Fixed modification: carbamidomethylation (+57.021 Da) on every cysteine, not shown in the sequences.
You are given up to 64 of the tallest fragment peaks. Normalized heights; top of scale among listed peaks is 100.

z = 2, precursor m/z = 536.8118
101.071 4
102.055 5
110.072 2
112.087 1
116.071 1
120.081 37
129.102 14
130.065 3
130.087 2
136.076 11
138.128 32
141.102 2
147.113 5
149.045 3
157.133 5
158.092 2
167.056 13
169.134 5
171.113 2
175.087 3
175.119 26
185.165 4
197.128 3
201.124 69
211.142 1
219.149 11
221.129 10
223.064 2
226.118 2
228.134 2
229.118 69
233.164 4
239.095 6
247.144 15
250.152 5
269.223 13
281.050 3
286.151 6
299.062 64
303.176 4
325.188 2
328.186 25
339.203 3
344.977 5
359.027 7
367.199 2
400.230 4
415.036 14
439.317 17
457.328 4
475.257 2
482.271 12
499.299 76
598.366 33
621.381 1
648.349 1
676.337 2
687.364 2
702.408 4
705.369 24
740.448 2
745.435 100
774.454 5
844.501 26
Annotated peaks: y1 175.12; y2 303.18; y4 499.30; y4 2+ 250.15; y5 598.37; y6 745.44; y7 844.50; b2 229.12; b3 328.19; b4 475.26; y1-NH3 158.09; y2-NH3 286.15; y4-NH3 482.27; a2 201.12; internal VP-CO 169.13; internal VP 197.13; internal VF-CO 219.15; internal VQ 228.13; internal VF 247.14; internal PVQ 325.19; Q immonium 101.07; R-NH3 immonium 112.09; F immonium 120.08
Sequence: DLVFVPVQR
Posterior probability: 99%
Modified residues: none | Formula: C50H81N13O13 | Calculated mass: 1071.6077 Da | Error: +1.3 ppm | Bond coverage: 6 of 8 | Precursor neutral mass: 1071.609 Da

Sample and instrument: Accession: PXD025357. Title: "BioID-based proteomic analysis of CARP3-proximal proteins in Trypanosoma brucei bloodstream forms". Sampled organism(s): Trypanosoma brucei. Recorded for this sample: material: cells; time: bloodstream form. Proteins were subjected to digestion with trypsin. Spectrometer: Q Exactive. Charge deconvolution was applied to those fragments whose charge was readable.